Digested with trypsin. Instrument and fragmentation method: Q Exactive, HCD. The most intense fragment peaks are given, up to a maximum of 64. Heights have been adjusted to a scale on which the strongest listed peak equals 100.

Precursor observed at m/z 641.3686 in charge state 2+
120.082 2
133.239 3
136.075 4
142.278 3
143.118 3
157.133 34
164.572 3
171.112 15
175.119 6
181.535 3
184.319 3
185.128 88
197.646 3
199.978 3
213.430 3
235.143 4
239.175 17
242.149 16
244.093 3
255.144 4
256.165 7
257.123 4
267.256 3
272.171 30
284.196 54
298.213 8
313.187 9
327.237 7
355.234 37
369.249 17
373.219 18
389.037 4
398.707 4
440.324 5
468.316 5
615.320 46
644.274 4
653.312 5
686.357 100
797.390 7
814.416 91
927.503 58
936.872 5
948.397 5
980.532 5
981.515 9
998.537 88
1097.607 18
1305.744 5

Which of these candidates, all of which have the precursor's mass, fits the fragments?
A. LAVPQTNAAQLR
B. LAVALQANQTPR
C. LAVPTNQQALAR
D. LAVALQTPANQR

Final answer: B, LAVALQANQTPR. For the b and y ions, the match counts are 5 for A, 13 for B, 5 for C and 10 for D.

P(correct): 0.99
Annotation: {"internal-AV-CO": 143.12, "a2": 157.13, "internal-AV": 171.11, "y1": 175.12, "b2": 185.13, "internal-LQ": 242.15, "y2-NH3": 255.14, "y2": 272.17, "b3": 284.20, "internal-ALQ": 313.19, "a4": 327.24, "b4": 355.23, "y3": 373.22, "y7-H2O^2+": 398.71, "a5": 440.32, "b5": 468.32, "y5": 615.32, "y6": 686.36, "y7-NH3": 797.39, "y7": 814.42, "y8": 927.50, "y9-H2O": 980.53, "y9-NH3": 981.52, "y9": 998.54, "y10": 1097.61}